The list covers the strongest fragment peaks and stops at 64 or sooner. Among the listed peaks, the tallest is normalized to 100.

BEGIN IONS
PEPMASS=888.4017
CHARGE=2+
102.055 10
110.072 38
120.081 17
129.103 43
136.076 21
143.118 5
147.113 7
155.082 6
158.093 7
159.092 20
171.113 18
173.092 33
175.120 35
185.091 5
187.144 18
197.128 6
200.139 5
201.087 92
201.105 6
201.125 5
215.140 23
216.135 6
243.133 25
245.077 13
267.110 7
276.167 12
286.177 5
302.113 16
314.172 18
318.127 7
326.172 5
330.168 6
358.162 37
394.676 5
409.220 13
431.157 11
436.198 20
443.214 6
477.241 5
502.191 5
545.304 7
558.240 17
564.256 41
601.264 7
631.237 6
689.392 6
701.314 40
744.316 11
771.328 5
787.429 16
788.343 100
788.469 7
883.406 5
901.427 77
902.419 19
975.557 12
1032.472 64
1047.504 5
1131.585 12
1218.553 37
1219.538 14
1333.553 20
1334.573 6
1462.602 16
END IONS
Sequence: AEIEDWMLSHQC(cam)TR (confidence 90%)
PTMs: carbamidomethylation on C12
Elemental formula: C74H114N22O25S2
Error: +6.8 ppm
Matched intensity: 70%
Backbone bonds with an ion: 12 of 13
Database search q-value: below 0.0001
Source protein: Pentafunctional AROM polypeptide (aro-1, Q8X071)
Species: Neurospora crassa
Neutral mass: 1774.789 Da
Stretches of unproven order: A1-E2
Peak annotations:
  102.055 imm E
  110.072 imm H
  158.093 y1-NH3
  159.092 imm W
  173.092 a2
  175.120 y1
  201.087 b2
  201.125 int. LS
  215.140 int. EI-CO
  243.133 int. EI
  245.077 int. ED
  276.167 y2
  286.177 a3
  302.113 int. DW
  314.172 b3
  318.127 int. WM
  358.162 int. IED
  431.157 int. EDW
  436.198 y3
  443.214 b4
  558.240 b5
  564.256 y4
  601.264 y9-NH3++
  701.314 y5
  744.316 b6
  771.328 y6-NH3
  788.343 y6
  901.427 y7
  1032.472 y8
  1218.553 y9

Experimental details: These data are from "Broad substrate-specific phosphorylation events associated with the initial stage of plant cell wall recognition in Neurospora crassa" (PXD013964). The origin of the sample is Neurospora crassa. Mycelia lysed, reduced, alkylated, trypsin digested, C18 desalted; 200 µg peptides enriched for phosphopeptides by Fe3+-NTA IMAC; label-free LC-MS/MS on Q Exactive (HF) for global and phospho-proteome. The sample: strain: FGSC 2489; genotype: wild type; medium: Vogel's salts, pre-grown on 2% sucrose; treatment: D-galacturonic acid + L-rhamnose; dose: 1 mM each; time: 2 minute. The peptides result from digestion with trypsin.